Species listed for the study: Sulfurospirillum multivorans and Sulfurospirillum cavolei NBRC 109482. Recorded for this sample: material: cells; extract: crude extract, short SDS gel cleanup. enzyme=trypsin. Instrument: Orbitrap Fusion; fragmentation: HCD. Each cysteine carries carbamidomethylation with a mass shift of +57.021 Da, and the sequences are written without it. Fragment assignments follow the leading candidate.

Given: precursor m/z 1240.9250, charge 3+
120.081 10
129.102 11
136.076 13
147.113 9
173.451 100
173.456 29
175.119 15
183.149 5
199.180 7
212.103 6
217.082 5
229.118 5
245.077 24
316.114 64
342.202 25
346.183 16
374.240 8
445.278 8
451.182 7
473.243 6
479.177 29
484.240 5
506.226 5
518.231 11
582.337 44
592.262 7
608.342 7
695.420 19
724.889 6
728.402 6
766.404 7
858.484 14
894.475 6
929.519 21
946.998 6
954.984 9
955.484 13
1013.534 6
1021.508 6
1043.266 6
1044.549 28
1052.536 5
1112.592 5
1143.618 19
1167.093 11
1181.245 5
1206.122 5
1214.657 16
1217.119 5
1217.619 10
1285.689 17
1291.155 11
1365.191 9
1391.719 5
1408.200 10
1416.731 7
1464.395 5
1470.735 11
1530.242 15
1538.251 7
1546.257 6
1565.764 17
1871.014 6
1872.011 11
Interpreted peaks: 120.081 is immonium F; 136.076 is immonium Y; 175.119 is y1; 217.082 is a2; 245.077 is b2; 316.114 is b3; 346.183 is y3; 451.182 is a4; 479.177 is b4; 506.226 is int IDNY; 518.231 is y5; 592.262 is b5; 1021.508 is y9; 1217.119 is y23^2; 1217.619 is y23^2 isotope
What it could be:
* DEAYIADESFFTGTAAEVTPIKDIDNYIIGDGNR (90%)
Modified residues: none | Molecular formula: C164H246N40O59 | Precursor error: +1.4 ppm | Share of listed intensity explained: 27% | Bond coverage: 9 of 33 | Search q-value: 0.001